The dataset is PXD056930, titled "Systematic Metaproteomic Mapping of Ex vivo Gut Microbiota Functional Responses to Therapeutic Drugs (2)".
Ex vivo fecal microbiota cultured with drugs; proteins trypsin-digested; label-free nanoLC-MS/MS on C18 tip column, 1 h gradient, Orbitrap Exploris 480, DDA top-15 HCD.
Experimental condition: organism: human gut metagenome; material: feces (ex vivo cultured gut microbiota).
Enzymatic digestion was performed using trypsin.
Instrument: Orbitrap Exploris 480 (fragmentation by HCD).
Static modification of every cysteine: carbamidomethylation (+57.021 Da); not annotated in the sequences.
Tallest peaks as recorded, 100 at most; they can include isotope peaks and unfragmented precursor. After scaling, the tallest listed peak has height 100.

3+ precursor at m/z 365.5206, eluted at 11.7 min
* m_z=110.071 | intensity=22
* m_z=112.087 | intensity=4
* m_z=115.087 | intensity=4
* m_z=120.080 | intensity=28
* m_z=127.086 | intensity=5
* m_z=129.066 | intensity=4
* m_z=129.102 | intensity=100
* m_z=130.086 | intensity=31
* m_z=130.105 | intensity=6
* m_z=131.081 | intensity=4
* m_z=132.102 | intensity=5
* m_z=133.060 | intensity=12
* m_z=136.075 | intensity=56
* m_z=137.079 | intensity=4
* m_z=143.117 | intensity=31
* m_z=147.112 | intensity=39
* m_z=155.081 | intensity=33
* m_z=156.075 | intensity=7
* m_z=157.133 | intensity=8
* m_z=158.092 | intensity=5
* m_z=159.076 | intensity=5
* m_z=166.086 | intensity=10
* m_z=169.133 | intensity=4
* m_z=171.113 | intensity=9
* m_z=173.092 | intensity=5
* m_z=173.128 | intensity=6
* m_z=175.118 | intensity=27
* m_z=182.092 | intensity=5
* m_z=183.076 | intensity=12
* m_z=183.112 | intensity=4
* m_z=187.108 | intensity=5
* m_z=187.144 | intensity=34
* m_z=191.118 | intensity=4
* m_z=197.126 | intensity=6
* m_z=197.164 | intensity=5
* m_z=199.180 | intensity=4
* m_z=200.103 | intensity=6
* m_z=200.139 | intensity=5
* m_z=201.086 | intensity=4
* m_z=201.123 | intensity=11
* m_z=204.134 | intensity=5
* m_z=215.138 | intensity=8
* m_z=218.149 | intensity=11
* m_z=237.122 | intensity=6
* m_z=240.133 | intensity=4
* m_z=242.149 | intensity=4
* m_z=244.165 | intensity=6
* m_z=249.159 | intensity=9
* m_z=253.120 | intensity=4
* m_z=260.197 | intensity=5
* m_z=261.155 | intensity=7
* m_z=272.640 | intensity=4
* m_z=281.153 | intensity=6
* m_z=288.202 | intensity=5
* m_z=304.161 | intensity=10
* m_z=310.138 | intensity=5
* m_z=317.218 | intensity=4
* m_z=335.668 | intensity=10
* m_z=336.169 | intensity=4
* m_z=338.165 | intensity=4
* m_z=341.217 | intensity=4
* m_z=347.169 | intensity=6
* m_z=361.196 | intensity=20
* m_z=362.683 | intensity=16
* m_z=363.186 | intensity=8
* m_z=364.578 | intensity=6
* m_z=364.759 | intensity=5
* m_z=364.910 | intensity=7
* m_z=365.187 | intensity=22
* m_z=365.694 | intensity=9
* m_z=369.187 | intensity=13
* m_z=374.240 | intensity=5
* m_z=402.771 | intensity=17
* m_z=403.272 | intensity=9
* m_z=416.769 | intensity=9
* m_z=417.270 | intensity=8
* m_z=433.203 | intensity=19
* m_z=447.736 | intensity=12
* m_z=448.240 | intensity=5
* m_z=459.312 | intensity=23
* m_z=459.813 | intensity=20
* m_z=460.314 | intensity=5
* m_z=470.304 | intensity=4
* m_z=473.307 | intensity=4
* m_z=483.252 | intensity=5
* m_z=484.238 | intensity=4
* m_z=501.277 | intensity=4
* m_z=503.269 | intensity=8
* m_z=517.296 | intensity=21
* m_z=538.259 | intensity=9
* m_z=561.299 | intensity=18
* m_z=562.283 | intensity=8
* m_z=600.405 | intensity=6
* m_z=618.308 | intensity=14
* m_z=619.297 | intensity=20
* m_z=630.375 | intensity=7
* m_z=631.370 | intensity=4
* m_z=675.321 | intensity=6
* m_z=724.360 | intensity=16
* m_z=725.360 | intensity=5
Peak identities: 175.12 y(1) +R, 304.16 y(2) +E, 433.20 y(3) +E, 561.30 y(4) +K, 281.15 y(4)²⁺, 724.36 y(5) +Y, 362.68 y(5)²⁺, 447.74 y(7)²⁺ +GL, 483.25 y(8)²⁺ +A, 201.09 b(2) +EA, 158.09 y(1)-NH3, 272.64 y(4)-NH3²⁺, 183.08 b(2)-H2O, 173.09 a(2), 242.15 internal AGL, 112.09 imm. R-NH3, 136.08 imm. Y, 137.08 imm. Y M+1, 363.19 y(5)²⁺ M+1, 448.24 y(7)²⁺ M+1, 725.36 y(5) M+1
Candidate sequences: {"EAGLYKEER": "99%"}
Mass error: -0.4 ppm; Neutral mass: 1093.540 Da; Order taken from the database: G3-L4